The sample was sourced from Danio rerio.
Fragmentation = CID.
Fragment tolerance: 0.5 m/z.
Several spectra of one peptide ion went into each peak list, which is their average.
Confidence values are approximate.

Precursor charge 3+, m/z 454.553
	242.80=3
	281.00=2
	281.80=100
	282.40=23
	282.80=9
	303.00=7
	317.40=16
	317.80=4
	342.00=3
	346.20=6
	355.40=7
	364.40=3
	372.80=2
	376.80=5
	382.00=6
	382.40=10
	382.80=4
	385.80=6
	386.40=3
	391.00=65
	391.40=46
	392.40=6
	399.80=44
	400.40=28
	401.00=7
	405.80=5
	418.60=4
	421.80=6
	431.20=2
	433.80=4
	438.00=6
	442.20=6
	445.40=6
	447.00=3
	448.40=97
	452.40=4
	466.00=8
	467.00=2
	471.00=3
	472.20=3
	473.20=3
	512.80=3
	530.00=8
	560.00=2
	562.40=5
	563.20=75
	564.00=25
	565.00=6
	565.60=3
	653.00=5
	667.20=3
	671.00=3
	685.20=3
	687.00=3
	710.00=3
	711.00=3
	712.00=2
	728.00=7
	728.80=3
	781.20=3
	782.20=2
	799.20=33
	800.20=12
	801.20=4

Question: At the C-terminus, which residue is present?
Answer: The residue is arginine (R).

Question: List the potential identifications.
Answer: KNPEDGSAPYGAR
Confidence: 95%

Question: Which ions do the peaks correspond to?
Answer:
282.40,y5^2
303.00,y3
317.40,y6^2
391.00,b8-H2O^2
399.80,b8^2
466.00,y4
467.00,y4 isotope
563.20,y5
799.20,b8
800.20,b8 isotope

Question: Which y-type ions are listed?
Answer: y3, y4, y5 and y6.

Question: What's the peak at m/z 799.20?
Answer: m/z 799.20 is b8: the first 8 residues (KNPEDGSA), charge 1+.

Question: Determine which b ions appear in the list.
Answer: b8.